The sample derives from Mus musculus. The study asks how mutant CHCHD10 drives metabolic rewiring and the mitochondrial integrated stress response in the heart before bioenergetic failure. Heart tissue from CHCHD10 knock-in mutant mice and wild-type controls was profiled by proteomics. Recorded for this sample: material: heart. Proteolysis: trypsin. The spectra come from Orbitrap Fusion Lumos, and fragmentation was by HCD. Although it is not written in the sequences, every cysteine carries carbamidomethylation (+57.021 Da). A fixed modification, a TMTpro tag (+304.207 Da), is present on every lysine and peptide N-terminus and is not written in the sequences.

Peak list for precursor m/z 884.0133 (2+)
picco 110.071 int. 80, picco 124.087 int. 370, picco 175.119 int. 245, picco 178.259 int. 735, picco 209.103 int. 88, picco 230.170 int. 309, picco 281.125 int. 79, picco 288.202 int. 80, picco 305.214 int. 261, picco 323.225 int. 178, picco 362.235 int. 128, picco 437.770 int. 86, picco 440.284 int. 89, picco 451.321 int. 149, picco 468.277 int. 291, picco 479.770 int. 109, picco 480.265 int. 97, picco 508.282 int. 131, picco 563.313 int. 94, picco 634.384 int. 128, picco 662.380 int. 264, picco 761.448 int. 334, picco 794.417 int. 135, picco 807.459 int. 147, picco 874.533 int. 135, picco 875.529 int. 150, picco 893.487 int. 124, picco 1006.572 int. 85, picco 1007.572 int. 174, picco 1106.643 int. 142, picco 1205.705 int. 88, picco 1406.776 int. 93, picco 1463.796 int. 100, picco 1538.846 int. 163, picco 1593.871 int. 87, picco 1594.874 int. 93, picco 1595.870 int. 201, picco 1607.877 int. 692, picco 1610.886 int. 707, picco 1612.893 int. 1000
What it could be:
* GGGSVVIVGSVAGFTR (99%)
Mods: only the fixed ones | Calculated monoisotopic mass: 1766.0011 Da | Cleavages seen: 7 of 15 | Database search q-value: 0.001 | Protein: Dehydrogenase/reductase SDR family member 4 (Dhrs4, Q99LB2) | Species: Mus musculus | Observed mass: 1766.012 Da | Order not fixed by the main ion series: G2-S4, G9-T15
Assigned peaks: 175.12 is y1; 305.21 is cleaved tag; 362.24 is b1; 563.31 is b4; 634.38 is a5; 662.38 is b5; 761.45 is b6; 794.42 is y8; 874.53 is b7; 875.53 is b7 M+1; 893.49 is y9; 1006.57 is y10